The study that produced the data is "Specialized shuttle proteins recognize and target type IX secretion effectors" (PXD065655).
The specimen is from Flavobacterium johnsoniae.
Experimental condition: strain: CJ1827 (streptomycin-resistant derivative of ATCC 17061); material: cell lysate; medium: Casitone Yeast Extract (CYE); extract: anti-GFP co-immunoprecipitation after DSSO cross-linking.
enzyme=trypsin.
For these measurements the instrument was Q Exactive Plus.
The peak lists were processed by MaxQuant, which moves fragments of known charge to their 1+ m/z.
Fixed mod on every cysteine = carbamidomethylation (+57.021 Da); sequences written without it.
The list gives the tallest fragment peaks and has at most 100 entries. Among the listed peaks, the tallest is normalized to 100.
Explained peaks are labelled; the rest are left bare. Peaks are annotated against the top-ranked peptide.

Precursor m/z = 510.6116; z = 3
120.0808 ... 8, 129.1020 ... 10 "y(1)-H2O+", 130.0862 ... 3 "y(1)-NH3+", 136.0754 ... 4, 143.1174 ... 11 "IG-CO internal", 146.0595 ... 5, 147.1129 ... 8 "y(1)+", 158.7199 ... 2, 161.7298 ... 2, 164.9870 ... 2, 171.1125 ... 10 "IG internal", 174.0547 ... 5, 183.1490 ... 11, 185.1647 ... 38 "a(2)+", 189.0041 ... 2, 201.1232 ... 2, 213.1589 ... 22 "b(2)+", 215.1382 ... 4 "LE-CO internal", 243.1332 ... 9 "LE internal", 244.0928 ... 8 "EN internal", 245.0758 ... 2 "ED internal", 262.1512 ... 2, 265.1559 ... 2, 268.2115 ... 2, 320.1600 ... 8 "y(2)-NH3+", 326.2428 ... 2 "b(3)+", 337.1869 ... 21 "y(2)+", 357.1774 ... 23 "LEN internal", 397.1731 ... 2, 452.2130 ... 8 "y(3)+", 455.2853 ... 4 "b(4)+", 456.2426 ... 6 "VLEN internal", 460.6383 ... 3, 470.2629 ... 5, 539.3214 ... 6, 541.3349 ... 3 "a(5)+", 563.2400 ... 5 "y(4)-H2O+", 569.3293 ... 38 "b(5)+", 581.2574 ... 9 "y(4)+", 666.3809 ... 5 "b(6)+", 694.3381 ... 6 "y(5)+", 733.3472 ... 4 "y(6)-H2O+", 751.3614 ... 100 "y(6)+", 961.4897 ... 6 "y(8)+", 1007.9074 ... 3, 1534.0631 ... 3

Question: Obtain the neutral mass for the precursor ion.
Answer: The calculation (m/z − 1.00728) × 3 returns 1528.813 Da.

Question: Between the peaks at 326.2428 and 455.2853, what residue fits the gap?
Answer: Between the peaks lies a gap of 129.0425, matching glutamate (E), for which the residue mass is 129.0426.

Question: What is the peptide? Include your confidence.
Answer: LVLENPIGLEDW(kyn)K - 90%

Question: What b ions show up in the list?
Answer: b2, b3, b4, b5 and b6.

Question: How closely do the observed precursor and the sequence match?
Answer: Taking 510.6118 as the calculated m/z, the error equals -0.5 ppm.

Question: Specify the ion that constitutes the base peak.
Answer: Assignment for m/z 751.3614: y(6)+, i.e. the last 6 residues (GLEDWK), charge 1+.

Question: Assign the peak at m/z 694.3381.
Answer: The peak at m/z 694.3381 is y(5)+: the last 5 residues (LEDWK), charge 1+.